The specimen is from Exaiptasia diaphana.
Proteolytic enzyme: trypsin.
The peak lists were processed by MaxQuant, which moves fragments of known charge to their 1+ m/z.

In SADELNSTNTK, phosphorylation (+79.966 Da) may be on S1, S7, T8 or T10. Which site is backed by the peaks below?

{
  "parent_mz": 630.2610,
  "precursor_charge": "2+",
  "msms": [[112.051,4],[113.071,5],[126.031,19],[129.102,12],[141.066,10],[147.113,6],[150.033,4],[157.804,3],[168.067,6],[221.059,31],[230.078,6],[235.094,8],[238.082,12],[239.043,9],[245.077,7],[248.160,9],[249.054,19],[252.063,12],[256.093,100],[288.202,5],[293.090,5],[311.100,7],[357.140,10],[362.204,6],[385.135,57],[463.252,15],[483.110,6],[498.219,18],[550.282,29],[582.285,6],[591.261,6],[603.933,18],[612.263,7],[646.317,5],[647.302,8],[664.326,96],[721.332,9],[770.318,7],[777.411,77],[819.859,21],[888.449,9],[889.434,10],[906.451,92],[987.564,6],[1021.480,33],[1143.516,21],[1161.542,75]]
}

The site is S1: S[Phospho]ADELNSTNTK. y6 at 664.326, y7 at 777.411 and y8 at 906.451: consistent with S1, not with S7. The fragment evidence, y6 at 664.326, y7 at 777.411 and y8 at 906.451, agrees with S1 but not with T8. Placement on S1 fits y6 at 664.326, y7 at 777.411 and y8 at 906.451; placement on T10 does not.

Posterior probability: 99%
Fragment matches:
y1-H2O 129.10
b2-H3PO4 141.07
y1 147.11
b2 239.04
internal DE 245.08
y2 248.16
b3-H3PO4 256.09
y3 362.20
b4-H3PO4 385.14
y4 463.25
b4 483.11
b5-H3PO4 498.22
y5 550.28
b6-H3PO4 612.26
y6-H2O 646.32
y6-NH3 647.30
y6 664.33
y7 777.41
y8-H2O 888.45
y8-NH3 889.43
y8 906.45
y9 1021.48